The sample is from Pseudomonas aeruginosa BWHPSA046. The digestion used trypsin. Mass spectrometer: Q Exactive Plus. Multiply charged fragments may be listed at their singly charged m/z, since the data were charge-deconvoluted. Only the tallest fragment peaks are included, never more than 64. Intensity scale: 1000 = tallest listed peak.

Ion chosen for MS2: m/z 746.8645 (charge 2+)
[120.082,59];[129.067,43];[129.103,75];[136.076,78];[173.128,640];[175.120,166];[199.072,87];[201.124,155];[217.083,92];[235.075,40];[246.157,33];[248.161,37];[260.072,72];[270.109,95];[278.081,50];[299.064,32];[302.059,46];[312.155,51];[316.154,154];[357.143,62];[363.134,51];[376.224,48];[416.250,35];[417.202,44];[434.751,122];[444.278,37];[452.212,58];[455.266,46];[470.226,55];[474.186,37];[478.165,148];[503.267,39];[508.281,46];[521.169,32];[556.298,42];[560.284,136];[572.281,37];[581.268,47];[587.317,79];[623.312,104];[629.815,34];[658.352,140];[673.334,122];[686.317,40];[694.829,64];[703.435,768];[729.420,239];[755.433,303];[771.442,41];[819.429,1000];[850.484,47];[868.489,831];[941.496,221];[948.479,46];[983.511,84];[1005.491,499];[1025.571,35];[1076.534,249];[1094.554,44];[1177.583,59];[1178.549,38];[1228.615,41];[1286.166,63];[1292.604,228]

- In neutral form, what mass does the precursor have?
  1491.714 Da, i.e. (m/z − 1.00728) × 2.

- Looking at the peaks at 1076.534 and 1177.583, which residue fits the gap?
  The separation is 101.049, consistent with threonine (T) at residue mass 101.048.

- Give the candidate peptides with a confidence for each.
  {"SIDTAGEPVDM(ox)ITK": 0.99}

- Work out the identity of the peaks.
  129.10 y1-H2O
173.13 a2
201.12 b2
248.16 y2
312.16 internal-PVD
316.15 b3
417.20 b4
470.23 b5-H2O
508.28 y4
572.28 internal-PVDM(ox)I
623.31 y5
694.83 y13-NH3++
755.43 y7-CH4SO
819.43 y7
941.50 y9-CH4SO
948.48 y8
1005.49 y9
1076.53 y10
1177.58 y11
1228.62 y12-CH4SO
1292.60 y12

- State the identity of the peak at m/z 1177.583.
  m/z 1177.583 = y11; the last 11 residues (TAGEPVDMITK), charge 1+.

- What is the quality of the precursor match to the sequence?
  Against the calculated m/z of 746.8636, the error is +1.2 ppm.